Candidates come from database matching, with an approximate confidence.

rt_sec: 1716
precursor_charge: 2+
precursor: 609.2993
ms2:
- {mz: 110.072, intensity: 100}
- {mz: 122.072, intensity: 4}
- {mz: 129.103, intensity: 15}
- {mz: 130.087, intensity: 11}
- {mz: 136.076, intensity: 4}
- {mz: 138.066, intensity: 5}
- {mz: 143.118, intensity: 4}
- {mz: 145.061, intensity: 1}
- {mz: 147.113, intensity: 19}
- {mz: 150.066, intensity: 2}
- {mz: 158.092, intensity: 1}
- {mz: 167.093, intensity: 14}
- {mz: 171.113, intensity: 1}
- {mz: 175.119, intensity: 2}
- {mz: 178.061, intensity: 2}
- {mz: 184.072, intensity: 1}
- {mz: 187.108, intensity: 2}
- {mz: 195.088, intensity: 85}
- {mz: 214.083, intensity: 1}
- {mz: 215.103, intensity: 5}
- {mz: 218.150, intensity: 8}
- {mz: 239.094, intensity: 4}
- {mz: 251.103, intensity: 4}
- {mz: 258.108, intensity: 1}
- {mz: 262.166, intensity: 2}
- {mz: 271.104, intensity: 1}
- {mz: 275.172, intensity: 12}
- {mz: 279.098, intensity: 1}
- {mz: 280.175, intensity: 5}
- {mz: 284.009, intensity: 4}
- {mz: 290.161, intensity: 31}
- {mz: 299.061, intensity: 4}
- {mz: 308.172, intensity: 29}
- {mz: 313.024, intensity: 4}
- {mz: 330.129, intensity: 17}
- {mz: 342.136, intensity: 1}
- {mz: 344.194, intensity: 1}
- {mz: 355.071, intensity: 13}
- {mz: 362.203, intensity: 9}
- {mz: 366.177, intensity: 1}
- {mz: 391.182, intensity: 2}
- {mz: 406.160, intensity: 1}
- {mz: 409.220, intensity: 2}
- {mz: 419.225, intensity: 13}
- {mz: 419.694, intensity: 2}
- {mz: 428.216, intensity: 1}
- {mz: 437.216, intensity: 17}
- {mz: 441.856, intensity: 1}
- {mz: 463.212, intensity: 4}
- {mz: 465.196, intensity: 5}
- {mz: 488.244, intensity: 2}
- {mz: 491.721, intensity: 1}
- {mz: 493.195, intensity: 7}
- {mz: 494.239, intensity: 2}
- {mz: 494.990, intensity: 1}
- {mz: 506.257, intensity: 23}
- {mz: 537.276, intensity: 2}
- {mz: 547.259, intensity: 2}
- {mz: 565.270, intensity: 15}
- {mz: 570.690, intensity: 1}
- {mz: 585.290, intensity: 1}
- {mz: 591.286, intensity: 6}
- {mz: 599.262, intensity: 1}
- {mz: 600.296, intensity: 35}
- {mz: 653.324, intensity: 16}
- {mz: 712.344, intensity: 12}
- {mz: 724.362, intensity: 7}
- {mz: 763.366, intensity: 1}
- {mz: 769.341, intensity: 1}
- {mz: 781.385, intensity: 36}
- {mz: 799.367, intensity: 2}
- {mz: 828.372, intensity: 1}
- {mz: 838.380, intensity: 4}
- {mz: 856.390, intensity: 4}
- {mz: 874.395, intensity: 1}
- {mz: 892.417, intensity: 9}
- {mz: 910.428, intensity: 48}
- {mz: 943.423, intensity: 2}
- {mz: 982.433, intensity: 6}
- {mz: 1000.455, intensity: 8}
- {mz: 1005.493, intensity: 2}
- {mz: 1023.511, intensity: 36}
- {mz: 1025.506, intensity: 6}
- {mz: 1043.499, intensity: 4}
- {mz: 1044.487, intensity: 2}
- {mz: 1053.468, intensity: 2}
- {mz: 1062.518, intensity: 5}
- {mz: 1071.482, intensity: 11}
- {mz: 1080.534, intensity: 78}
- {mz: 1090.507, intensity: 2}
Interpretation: HGIEGAFSGSGAK 99%
PTMs: none
Formula: C52H80N16O18
Calculated mass: 1216.5836 Da
Share of listed intensity explained: 86%
Backbone bonds with an ion: 12 of 12
Taxon: Homo sapiens
Precursor neutral mass: 1216.584 Da
Ions assigned: 147.113 y1, 218.150 y2, 275.172 y3, 362.203 y4, 419.225 y5, 506.257 y6, 653.324 y7, 724.362 y8, 781.385 y9, 910.428 y10, 1023.511 y11, 1080.534 y12, 195.088 b2, 308.172 b3, 437.216 b4, 494.239 b5, 565.270 b6, 712.344 b7, 799.367 b8, 856.390 b9, 943.423 b10, 1000.455 b11, 1071.482 b12, 129.103 y1-H2O, 130.087 y1-NH3, 344.194 y4-H2O, 488.244 y6-H2O, 763.366 y9-H2O, 892.417 y10-H2O, 1005.493 y11-H2O, 1062.518 y12-H2O, 290.161 b3-H2O, 547.259 b6-H2O, 391.182 b8-H2O++, 838.380 b9-H2O, 419.694 b9-H2O++, 463.212 b10-H2O++, 982.433 b11-H2O, 491.721 b11-H2O++, 1053.468 b12-H2O, 167.093 a2, 280.175 a3, 409.220 a4, 537.276 a6, 1043.499 a12, 600.296 prec-H2O++, 143.118 int GI-CO, 145.061 int SG, 171.113 int GI, 258.108 int EGA, 110.072 Imm-H

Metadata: Species of origin: Homo sapiens. These are HCD spectra.